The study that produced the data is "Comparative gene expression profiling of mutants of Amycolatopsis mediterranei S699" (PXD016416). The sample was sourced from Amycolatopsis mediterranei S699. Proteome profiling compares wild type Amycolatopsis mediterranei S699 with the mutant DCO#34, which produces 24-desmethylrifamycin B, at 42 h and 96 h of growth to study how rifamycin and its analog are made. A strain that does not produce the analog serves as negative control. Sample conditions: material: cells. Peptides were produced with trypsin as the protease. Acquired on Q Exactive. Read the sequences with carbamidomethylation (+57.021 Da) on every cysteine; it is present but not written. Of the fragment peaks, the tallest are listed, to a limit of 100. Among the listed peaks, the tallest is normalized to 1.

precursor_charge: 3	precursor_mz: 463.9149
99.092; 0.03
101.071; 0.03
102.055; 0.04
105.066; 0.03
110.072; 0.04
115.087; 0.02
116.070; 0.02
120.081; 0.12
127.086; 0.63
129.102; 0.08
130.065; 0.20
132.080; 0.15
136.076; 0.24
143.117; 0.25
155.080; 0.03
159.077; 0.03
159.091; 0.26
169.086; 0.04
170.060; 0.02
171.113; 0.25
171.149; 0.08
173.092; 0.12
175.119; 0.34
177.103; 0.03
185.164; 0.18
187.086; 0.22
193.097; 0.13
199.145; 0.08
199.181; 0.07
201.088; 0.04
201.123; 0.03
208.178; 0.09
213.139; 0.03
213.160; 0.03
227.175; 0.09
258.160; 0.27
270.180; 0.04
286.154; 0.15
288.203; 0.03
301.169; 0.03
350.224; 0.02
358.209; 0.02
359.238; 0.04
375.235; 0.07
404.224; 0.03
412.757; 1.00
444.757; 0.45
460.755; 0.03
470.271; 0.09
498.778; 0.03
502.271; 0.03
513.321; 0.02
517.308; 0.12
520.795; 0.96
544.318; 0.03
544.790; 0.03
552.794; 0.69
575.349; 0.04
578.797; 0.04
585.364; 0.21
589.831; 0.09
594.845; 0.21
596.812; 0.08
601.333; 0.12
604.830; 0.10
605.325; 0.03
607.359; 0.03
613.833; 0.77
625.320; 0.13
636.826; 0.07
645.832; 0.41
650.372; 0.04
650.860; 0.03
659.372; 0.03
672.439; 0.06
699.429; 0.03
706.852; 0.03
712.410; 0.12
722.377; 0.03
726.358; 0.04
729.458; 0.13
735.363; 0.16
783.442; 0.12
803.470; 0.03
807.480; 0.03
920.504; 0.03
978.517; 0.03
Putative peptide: VWTDM[+15.9949]RPLSLR 0.99
Mods: oxidation on M5
Molecular formula: C61H100N18O17S
Intensity explained: 51%
Backbone bonds with an ion: 8 of 10
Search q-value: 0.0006
Protein's organism: Amycolatopsis mediterranei
Precursor neutral mass: 1388.723 Da
Peaks accounted for: 175.119 = y1 +R, 288.203 = y2 +L, 375.235 = y3 +S, 585.364 = y5 +PL, 444.757 = y7^2+ +M[+15.9949]R, 502.271 = y8^2+ +D, 552.794 = y9^2+ +T, 645.832 = y10^2+ +W, 286.154 = b2 +VW, 358.209 = y3-17, 412.757 = y7-64^2+, 470.271 = y8-64^2+, 520.795 = y9-64^2+, 613.833 = y10-64^2+, 636.826 = y10-18^2+, 258.160 = a2, 159.091 = immonium W